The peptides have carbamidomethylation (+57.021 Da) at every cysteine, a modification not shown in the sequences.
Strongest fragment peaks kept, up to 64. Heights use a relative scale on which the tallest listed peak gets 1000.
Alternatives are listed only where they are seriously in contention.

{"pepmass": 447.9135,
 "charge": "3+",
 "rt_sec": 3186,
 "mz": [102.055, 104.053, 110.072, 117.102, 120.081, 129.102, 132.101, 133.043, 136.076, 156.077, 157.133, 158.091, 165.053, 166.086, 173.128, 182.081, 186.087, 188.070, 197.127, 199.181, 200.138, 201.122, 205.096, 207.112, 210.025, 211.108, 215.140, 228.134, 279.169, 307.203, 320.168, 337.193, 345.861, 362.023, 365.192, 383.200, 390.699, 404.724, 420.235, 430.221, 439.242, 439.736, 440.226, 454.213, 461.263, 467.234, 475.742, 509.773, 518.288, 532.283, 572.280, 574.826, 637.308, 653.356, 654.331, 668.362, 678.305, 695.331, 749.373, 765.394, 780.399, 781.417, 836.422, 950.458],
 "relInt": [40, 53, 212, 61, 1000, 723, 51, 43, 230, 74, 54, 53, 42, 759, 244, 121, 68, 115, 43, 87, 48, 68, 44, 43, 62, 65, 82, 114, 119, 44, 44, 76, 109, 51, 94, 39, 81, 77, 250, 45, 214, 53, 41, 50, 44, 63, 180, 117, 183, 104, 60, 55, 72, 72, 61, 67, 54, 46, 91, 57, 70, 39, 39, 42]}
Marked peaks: 166.086 y1; 279.169 y2; 228.134 b2; 365.192 b3; 637.308 b6; 765.394 b7; 383.200 b7^2; 440.226 b8^2; 475.742 b9^2; 532.283 b10^2; 211.108 b2-NH3; 467.234 b9-NH3^2; 200.138 a2; 337.193 a3; 158.091 internal-NA-CO; 186.087 internal-NA; 110.072 immonium H; 120.081 immonium F
Sequence: VQHSNAKNAILF
ID confidence: firm
Other contenders: none found
Formula: C60H96N18O17; Intensity explained: 42%; Bond coverage: 8 of 11; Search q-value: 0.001; Protein: AP-2 complex subunit alpha-1 (AP2A1, O95782); Protein positions: 300-311; Species: Homo sapiens; Measured neutral mass: 1340.719 Da; Residues the ladder does not order: V1-Q2, S4-A6

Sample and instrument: Origin (species): Homo sapiens. The sample: material: prefrontal cortex, sarkosyl-insoluble filament extract; clinical group: FTLD-TDP type C; extract: sarkosyl-insoluble, chymotrypsin digest; fraction: 4. Peptides were generated by digestion with chymotrypsin. Fragmentation was carried out by HCD, with Q Exactive Plus as the instrument.